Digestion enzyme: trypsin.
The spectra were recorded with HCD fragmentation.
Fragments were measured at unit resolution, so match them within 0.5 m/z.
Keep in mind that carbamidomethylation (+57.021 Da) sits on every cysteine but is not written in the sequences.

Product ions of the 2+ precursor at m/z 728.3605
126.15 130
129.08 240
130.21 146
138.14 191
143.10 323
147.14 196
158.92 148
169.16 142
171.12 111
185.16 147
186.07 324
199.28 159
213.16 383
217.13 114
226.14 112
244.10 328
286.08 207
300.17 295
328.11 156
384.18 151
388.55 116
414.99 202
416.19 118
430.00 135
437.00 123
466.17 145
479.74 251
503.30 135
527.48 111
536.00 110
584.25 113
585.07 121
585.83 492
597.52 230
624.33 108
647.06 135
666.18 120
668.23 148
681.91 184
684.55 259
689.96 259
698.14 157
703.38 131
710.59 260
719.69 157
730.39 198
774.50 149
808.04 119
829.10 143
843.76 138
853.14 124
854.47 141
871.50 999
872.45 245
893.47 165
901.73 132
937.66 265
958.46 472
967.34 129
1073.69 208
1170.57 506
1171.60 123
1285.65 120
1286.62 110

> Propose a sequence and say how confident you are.
AVDPDSPAEASGLRA (99%)

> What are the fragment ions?
143.10: a2; 171.12: b2; 286.08: b3; 479.74: y10(2+); 503.30: y5; 585.07: b6; 585.83: y12(2+); 703.38: y7; 774.50: y8; 854.47: y9-NH3 or a9; 871.50: y9; 872.45: y9 iso1; 958.46: y10; 1073.69: y11; 1170.57: y12; 1171.60: y12 iso1; 1285.65: y13; 1286.62: y13 iso1

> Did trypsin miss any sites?
1 (after R14).

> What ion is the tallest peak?
At m/z 871.50 the ion is y9, which denotes the last 9 residues (PAEASGLRA), charge 1+.

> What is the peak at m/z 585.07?
Identity of m/z 585.07: b6 - the first 6 residues (AVDPDS), charge 1+.